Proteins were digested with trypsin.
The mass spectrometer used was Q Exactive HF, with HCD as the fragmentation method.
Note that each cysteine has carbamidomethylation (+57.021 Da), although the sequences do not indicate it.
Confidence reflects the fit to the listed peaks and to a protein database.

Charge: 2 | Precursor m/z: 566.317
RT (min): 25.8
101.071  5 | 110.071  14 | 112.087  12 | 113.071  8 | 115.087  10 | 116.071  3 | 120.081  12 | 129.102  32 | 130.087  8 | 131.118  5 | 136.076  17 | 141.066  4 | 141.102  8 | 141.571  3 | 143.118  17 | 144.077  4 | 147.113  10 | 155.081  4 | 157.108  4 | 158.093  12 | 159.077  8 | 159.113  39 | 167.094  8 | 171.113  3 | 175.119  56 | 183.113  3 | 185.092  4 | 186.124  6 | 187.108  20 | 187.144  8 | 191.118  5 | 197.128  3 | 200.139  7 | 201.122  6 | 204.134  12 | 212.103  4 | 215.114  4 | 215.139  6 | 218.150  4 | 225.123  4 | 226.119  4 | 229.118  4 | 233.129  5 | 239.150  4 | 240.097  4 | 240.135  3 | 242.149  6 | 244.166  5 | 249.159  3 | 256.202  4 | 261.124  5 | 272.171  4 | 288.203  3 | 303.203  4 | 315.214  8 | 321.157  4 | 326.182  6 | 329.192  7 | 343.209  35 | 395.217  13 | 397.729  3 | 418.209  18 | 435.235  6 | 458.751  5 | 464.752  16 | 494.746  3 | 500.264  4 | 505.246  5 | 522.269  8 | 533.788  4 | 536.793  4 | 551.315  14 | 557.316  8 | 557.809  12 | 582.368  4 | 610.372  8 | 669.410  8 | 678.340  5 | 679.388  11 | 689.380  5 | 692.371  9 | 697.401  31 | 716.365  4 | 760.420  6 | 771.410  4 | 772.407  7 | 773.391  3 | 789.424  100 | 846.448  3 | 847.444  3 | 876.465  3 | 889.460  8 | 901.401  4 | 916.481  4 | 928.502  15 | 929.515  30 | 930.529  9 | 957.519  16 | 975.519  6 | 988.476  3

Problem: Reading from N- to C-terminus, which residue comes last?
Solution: R (arginine).

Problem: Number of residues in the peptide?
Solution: The peptide has 10 residues.

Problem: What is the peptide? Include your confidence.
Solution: SVRPGLSPYR
ID confidence: 99%

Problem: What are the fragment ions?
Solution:
112.087 R-NH3 immonium
136.076 Y immonium
143.118 internal GL-CO
155.081 internal PG
157.108 y1-H2O
158.093 y1-NH3
159.113 a2
171.113 internal GL
175.119 y1
183.113 internal LS-H2O
185.092 internal SP
187.108 b2
201.122 internal LS
233.129 internal PY-CO
261.124 internal PY
315.214 a3
321.157 y2-NH3
326.182 b3-NH3
343.209 b3
395.217 y7^2
397.729 b8^2
418.209 y3-NH3
435.235 y3
464.752 y8-NH3^2
505.246 y4-NH3
522.269 y4
557.316 p-H2O^2
557.809 p-NH3^2
582.368 a6
610.372 b6
679.388 b7-H2O
692.371 y6
697.401 b7
771.410 y7-H2O
772.407 y7-NH3
789.424 y7
928.502 y8-NH3
929.515 a9
957.519 b9